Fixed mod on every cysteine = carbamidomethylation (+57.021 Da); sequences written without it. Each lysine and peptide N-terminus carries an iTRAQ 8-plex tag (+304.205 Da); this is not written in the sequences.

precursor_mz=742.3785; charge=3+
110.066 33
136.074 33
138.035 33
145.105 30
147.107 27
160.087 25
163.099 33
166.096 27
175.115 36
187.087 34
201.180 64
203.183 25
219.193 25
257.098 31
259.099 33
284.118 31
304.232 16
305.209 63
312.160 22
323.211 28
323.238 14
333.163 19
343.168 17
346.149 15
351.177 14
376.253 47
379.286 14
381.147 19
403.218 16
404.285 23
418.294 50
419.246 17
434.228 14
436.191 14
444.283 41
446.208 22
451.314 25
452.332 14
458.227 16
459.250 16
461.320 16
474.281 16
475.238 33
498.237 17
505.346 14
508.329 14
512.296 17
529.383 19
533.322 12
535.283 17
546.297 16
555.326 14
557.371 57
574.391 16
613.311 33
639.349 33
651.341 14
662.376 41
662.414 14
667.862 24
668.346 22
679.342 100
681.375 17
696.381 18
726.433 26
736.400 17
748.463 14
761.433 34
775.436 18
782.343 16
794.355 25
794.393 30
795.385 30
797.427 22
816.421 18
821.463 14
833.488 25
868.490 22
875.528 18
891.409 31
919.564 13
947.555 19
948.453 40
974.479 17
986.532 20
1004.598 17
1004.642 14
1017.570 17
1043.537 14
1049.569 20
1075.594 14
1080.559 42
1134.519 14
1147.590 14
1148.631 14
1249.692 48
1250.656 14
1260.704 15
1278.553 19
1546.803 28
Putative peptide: RLPFEGSGEGPN[Deamidated]GFWNR
Confidence in the match: 0.98
Modifications: deamidation on N12; Mass error: +7.6 ppm; Explained intensity: 20%; Backbone bonds with an ion: 10 of 16; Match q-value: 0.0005; Residues the ladder does not order: P3-E5, S7-G8, G13-F14, W15-R17
Matched peaks:
446.208: y7²⁺
461.320: b1
474.281: b5²⁺
475.238: y3
557.371: b2-NH3
574.391: b2
639.349: b9²⁺
667.862: b10²⁺
679.342: y5
794.355: y6
891.409: y7
919.564: a5
947.555: b5
1004.598: b6
1148.631: b8
1278.553: y12
1546.803: b12

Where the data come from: Sampled organism(s): Arachis hypogaea. Sample conditions: run type: fraction series; material: shell; extract: high-pH reversed-phase peptide fraction; itraq channels: mixed treatment conditions. Proteins were cut into peptides with trypsin. The mass spectrometer was TripleTOF 5600.